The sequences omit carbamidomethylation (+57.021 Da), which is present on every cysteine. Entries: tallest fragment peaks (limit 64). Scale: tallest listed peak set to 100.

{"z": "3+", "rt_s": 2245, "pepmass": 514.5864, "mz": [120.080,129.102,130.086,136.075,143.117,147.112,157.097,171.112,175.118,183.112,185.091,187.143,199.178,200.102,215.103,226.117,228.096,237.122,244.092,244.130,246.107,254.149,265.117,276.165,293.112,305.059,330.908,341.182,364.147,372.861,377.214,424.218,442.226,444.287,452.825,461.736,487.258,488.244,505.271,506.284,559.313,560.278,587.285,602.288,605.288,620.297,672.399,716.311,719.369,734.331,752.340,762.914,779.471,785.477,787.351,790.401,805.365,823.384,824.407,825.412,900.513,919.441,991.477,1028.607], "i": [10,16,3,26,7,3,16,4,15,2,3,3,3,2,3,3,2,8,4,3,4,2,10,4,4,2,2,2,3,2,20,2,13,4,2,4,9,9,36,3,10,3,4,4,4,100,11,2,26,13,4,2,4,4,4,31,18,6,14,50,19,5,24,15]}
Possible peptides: {"SGTLTYEAVDQTTR": "99%"}
Elemental formula: C64H104N18O26; Calculated monoisotopic mass: 1540.7369 Da; Share of listed intensity explained: 61%; Backbone bonds with an ion: 9 of 13; Measured neutral mass: 1540.737 Da; Residues the ladder does not order: S1-T3, L4-Y6
Marked peaks: y5 620.297, y4 505.271, y7 790.401, Y immonium 136.075, y6 719.369, y3 377.214, b8-H2O 805.365, y1 175.118, b5-H2O 442.226, b7-H2O 734.331, TY internal 265.117, y4-NH3 488.244, y4-H2O 487.258, TY-CO internal 237.122, AV-CO internal 143.117, b8 823.384, y8 919.441, b6-H2O 605.288, y5-H2O 602.288, b3 246.107, YE internal 293.112, b7 752.340, y2 276.165, DQ internal 244.092, AV internal 171.112, YEA internal 364.147, VD internal 215.103, y4-H2O^2 244.130, b4-H2O 341.182, b3-H2O 228.096

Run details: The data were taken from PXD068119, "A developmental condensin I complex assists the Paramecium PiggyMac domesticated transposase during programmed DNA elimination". Material from Paramecium tetraurelia was analysed. The study asks how the Paramecium PiggyMac (Pgm) domesticated transposase and its PgmL partners are targeted during programmed DNA elimination. Proximity labelling proteomes of Pgm and PgmL4a revealed condensin I subunits, and immunoprecipitations of a developmental condensin tested its physical links to the cleavage machinery. Cleavage enzyme: trypsin. Instrument for these spectra: timsTOF Pro 2.